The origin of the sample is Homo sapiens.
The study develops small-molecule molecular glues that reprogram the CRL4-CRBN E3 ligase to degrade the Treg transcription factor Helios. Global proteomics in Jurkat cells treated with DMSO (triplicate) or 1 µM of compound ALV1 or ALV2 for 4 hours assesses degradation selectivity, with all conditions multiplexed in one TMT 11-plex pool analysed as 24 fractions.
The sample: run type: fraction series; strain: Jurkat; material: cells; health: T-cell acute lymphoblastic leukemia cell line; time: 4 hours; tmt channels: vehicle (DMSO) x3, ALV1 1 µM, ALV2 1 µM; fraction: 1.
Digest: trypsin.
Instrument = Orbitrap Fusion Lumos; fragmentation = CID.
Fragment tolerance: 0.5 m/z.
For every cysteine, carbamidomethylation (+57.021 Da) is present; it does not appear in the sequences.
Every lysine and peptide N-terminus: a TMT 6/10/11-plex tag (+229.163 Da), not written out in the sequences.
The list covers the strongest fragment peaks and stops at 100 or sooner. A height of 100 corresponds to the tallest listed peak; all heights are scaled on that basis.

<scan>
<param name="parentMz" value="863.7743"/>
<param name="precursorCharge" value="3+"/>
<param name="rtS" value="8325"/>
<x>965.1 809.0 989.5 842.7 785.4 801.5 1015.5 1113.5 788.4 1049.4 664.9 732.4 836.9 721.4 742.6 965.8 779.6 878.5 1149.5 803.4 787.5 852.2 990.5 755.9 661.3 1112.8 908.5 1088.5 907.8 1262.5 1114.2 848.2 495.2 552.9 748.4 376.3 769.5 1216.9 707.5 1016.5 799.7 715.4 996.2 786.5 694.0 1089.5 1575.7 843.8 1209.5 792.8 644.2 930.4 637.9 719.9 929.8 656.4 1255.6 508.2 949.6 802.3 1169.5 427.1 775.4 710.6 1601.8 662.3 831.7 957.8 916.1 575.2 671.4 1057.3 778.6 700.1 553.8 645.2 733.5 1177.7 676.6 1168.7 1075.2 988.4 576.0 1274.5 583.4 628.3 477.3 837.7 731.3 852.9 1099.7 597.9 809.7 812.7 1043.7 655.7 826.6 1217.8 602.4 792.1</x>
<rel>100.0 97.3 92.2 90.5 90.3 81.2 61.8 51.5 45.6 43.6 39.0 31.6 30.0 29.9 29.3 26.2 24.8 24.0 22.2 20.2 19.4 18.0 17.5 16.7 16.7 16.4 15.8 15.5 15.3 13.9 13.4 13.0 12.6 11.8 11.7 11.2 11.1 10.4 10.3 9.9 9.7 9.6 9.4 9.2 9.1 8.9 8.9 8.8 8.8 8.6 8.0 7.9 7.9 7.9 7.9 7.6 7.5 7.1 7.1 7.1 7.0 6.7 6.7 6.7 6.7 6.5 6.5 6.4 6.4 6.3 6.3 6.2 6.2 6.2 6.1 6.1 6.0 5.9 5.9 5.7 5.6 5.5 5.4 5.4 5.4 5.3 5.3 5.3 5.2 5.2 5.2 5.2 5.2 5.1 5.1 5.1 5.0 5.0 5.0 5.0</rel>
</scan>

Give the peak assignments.
376.3 y1, 477.3 y2, 495.2 b8 2+ or y10-H2O 3+, 637.9 b10 2+, 656.4 b5, 671.4 y4, 785.4 y5, 786.5 y5 13C, 803.4 b6, 930.4 y6-H2O, 988.4 b16 2+, 989.5 b8, 990.5 b8 13C, 1088.5 b9, 1089.5 b9 13C, 1274.5 b10

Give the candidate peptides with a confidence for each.
LGAGQFGEVWM[Oxidation]GYYNGHTK [95%]

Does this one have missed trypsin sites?
None present.

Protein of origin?
Tyrosine-protein kinase Lck (LCK, P06239), residues 251 to 269.